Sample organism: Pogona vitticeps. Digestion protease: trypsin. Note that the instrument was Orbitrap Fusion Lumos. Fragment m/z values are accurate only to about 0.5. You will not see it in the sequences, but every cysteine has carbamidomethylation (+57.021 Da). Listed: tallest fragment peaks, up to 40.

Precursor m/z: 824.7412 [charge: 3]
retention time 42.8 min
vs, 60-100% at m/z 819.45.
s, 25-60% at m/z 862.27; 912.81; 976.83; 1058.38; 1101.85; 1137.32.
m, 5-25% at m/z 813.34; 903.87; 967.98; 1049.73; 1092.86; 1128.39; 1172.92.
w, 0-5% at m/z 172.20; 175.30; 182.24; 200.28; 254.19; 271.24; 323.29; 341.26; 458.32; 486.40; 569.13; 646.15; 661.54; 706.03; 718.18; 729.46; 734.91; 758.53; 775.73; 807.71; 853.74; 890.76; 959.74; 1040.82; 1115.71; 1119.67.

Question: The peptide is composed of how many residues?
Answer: A total of 22 residues.

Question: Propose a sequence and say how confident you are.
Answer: QAASYQTSSNLGKTTCVLCARR
Reliability: high

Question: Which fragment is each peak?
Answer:
- 1137.32: y20++
- 912.81: y16++
- 1101.85: y19++
- 976.83: y17++
- 1058.38: y18++
- 862.27: y15++
- 967.98: y17-NH3++ or y17-H2O++
- 1172.92: y21++
- 1128.39: y20-H2O++ or y20-NH3++
- 1092.86: y19-H2O++ or y19-NH3++
- 341.26: b4-NH3
- 200.28: b2
- 271.24: b3
- 661.54: y11++
- 172.20: a2
- 718.18: y12++
- 734.91: y19+++
- 758.53: y20+++
- 254.19: b3-NH3
- 175.30: y1

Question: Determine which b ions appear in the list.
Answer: b2 and b3.